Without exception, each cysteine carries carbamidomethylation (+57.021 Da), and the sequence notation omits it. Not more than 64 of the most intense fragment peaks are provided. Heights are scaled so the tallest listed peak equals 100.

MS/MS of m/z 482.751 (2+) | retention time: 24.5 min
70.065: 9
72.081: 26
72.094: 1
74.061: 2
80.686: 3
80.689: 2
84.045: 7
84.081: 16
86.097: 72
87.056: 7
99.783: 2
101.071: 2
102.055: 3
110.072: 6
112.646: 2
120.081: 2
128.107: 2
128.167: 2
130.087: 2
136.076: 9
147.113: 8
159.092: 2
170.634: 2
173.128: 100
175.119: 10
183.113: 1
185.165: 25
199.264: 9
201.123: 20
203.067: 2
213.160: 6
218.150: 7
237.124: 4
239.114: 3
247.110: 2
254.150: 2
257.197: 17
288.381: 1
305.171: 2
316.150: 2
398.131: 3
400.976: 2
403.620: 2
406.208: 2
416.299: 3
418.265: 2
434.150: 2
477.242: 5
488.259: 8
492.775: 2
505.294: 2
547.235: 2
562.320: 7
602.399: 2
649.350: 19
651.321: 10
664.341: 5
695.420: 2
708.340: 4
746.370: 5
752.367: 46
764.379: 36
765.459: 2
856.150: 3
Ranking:
1. SLDSGSSLAK (firm)
Bonds covered: 7 of 9
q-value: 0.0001
Protein match: DDHD domain-containing protein (A0A5K4FFE9)
Species: Schistosoma mansoni
Observed mass: 963.487 Da
Order not shown by the fragments: S1-L2, S7-L8
Interpreted peaks:
70.065: 9 <?>
72.081: 26 <?>
72.094: 1 <?>
74.061: 2 <?>
80.686: 3 <?>
80.689: 2 <?>
84.045: 7 <?>
84.081: 16 <imm K-NH3>
86.097: 72 <imm L/I>
87.056: 7 <?>
99.783: 2 <?>
101.071: 2 <?>
102.055: 3 <?>
110.072: 6 <?>
112.646: 2 <?>
120.081: 2 <?>
128.107: 2 <?>
128.167: 2 <?>
130.087: 2 <y1-NH3>
136.076: 9 <?>
147.113: 8 <y1>
159.092: 2 <?>
170.634: 2 <?>
173.128: 100 <a2>
175.119: 10 <?>
183.113: 1 <b2-H2O>
185.165: 25 <?>
199.264: 9 <?>
201.123: 20 <b2>
203.067: 2 <internal-DS>
213.160: 6 <?>
218.150: 7 <y2>
237.124: 4 <?>
239.114: 3 <?>
247.110: 2 <?>
254.150: 2 <?>
257.197: 17 <?>
288.381: 1 <?>
305.171: 2 <?>
316.150: 2 <b3>
398.131: 3 <?>
400.976: 2 <?>
403.620: 2 <?>
406.208: 2 <?>
416.299: 3 <?>
418.265: 2 <y4>
434.150: 2 <?>
477.242: 5 <?>
488.259: 8 <?>
492.775: 2 <?>
505.294: 2 <y5>
547.235: 2 <b6>
562.320: 7 <y6>
602.399: 2 <?>
649.350: 19 <y7>
651.321: 10 <?>
664.341: 5 <?>
695.420: 2 <?>
708.340: 4 <?>
746.370: 5 <y8-H2O>
752.367: 46 <?>
764.379: 36 <y8>
765.459: 2 <?>
856.150: 3 <?>

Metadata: Material from Schistosoma mansoni was analysed. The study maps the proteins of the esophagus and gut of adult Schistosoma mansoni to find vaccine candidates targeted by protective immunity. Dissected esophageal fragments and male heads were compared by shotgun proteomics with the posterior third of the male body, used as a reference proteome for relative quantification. The sample: material: esophageal fragment; time: adult, 45 days after mouse infection. The enzyme used for digestion was trypsin.